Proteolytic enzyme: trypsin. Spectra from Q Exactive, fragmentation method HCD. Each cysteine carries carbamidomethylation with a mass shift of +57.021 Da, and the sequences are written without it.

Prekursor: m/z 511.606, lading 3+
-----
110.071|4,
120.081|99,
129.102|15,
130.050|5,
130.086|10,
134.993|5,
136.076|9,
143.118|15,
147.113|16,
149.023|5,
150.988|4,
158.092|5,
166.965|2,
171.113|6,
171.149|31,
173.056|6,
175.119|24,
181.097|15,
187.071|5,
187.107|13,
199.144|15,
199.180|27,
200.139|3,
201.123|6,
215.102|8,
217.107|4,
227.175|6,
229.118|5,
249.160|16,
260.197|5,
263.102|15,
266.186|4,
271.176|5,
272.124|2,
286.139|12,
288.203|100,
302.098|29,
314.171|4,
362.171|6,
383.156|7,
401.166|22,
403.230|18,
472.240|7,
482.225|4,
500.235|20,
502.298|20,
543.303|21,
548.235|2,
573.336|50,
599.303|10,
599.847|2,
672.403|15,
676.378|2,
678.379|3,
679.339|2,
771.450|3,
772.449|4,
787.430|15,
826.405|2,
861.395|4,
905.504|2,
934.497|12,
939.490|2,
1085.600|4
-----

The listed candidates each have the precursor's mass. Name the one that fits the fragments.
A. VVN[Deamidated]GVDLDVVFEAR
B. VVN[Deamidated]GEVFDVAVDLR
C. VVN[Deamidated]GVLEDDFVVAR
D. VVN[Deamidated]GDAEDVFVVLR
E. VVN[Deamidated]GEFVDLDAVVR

Option B.

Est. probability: 0.99
Peak identities: y1 175.119 | y2 288.203 | y3 403.230 | y4 502.298 | y5 573.336 | y6 672.403 | y7 787.430 | y8 934.497 | b2 199.144 | b3 314.171 | b5 500.235 | b6 599.303 | b8 861.395 | y1-NH3 158.092 | y2-NH3 271.176 | b5-H2O 482.225 | a2 171.149 | a5 472.240 | int(VA-CO) 143.118 | int(VA) 171.113 | int(N[Deamidated]G) 173.056 | int(GE) 187.071 | int(VN[Deamidated]-CO) 187.107 | int(EV-CO) 201.123 | int(VN[Deamidated]) 215.102 | int(EV) 229.118 | int(FD) 263.102 | int(VN[Deamidated]G) 272.124 | int(GEV) 286.139 | int(N[Deamidated]GE) 302.098 | int(VFD) 362.171 | int(VN[Deamidated]GE) 401.166 | F immonium 120.081